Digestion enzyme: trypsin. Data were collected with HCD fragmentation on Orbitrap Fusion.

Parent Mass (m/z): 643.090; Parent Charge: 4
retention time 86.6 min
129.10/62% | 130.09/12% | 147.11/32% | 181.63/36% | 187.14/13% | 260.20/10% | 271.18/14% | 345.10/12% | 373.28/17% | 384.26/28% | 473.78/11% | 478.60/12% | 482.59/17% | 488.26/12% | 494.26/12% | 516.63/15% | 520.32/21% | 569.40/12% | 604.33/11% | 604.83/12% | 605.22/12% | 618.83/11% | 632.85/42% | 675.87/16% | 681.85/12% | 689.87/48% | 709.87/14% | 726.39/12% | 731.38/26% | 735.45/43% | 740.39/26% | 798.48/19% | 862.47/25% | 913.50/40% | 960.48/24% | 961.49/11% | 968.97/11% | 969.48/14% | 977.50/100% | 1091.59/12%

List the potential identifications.
AAKIITHPNFNGNTLDNDIM[Oxidation]LIK
Match probability: 0.99

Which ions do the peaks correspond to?
129.10 -> y1-H2O, 130.09 -> y1-NH3, 147.11 -> y1, 187.14 -> y3^2+, 260.20 -> y2, 271.18 -> b3, 373.28 -> y3, 384.26 -> b4, 473.78 -> b9^2+, 520.32 -> y4, 569.40 -> y5-CH4SO, 604.33 -> b11^2+, 604.83 -> b11^2+ iso1, 632.85 -> b12^2+, 681.85 -> y12^2+, 689.87 -> b13^2+, 731.38 -> b14-H2O^2+, 735.45 -> b7, 740.39 -> b14^2+, 798.48 -> y7-CH4SO, 862.47 -> y7, 913.50 -> y8-CH4SO, 960.48 -> y8-NH3, 968.97 -> b18^2+, 977.50 -> y8

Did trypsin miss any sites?
After K3; 1 in total.